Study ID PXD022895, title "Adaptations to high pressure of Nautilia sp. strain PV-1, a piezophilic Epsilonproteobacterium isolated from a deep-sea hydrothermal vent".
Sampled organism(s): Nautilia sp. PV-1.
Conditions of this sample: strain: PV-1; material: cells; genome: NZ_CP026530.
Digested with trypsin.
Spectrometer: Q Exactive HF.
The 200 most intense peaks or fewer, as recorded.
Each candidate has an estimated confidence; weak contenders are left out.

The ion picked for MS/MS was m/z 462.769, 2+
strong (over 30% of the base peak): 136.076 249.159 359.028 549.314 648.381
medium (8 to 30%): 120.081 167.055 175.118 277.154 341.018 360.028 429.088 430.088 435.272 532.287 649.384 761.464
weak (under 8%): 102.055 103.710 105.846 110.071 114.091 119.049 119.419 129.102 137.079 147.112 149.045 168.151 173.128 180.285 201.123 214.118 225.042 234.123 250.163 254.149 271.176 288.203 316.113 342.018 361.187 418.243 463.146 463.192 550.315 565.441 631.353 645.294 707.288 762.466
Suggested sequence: YLVNFLR
Confidence: 0.99
PTMs: none
Molecular formula: C45H69N11O10
Matched intensity: 64%
Bonds covered: 6 of 6
Neutral mass: 923.523 Da
Fragment assignments: 136.076 Y immonium | 648.381 y5 | 249.159 a2 | 549.314 y4 | 649.384 y5 13C | 761.464 y6 | 277.154 b2 | 175.118 y1 | 120.081 F immonium | 435.272 y3 | 532.287 y4-NH3 | 550.315 y4 13C | 361.187 internal-VNF | 214.118 internal-VN | 762.466 y6 13C | 271.176 y2-NH3 | 288.203 y2 | 418.243 y3-NH3 | 250.163 a2 13C | 631.353 y5-NH3 | 137.079 Y immonium 13C